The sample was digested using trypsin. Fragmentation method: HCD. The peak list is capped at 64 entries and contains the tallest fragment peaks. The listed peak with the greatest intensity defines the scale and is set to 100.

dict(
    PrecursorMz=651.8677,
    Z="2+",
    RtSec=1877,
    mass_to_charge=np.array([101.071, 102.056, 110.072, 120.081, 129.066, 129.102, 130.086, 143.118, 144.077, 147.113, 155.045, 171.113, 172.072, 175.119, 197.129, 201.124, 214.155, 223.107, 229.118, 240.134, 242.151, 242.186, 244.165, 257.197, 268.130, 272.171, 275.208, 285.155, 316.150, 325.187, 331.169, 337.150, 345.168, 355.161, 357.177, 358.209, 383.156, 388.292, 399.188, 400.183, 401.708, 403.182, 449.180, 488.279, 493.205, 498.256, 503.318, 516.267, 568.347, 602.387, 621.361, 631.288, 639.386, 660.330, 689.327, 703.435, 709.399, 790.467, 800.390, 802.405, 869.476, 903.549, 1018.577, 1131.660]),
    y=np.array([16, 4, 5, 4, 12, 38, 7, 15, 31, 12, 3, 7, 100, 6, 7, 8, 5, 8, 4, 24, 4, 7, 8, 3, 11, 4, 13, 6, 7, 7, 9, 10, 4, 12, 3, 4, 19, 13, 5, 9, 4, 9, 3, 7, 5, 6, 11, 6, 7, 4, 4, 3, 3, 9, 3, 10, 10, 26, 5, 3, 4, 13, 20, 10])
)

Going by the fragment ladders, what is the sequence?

The 2+ precursor at m/z 651.8677 corresponds to a neutral mass of 1301.721 Da.

y ladder from the C-terminus, baseline water + proton = 19.018:
y1 147.113: +128.095 = K
y2 275.208: +128.095 = K
y3 388.292: +113.084 = L/I
y4 503.318: +115.026 = D
y5 602.387: +99.069 = V
y6 703.435: +101.048 = T
y7 790.467: +87.032 = S
y8 903.549: +113.082 = L/I
y9 1018.577: +115.028 = D
y10 1131.660: +113.083 = L/I
MH+ exceeds the last y ion by 171.07, corresponding to a gap that may be G + N (this step gives no order)

b ions read from the N-terminal end; the starting point is a proton (1.007):
b 172.072: +171.065 = a gap that may be G + N (this step gives no order)
b 285.155: +113.083 = L/I
b 400.183: +115.028 = D

Putting the steps together: [171.065 Da]LDLSTVDLKK. This is not a full sequence. Any L could be I.

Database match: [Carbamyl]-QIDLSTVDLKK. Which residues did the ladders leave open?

171.065 Da is [Carbamyl]-Q, whose residues add up to 171.064.
Calculated mass 1301.719 Da; observed 1301.721 Da.

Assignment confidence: 0.99
Peak identities:
147.11	y1
275.21	y2
388.29	y3
503.32	y4
602.39	y5
703.44	y6
790.47	y7
903.55	y8
1018.58	y9
1131.66	y10
172.07	b1
285.16	b2
400.18	b3
129.10	y1-H2O
130.09	y1-NH3
257.20	y2-H2O
268.13	b2-NH3
383.16	b3-NH3
144.08	a1
201.12	int(LS)
229.12	int(ID)
242.19	int(LK)
316.15	int(DLS)
403.18	int(STVD)
101.07	immonium Q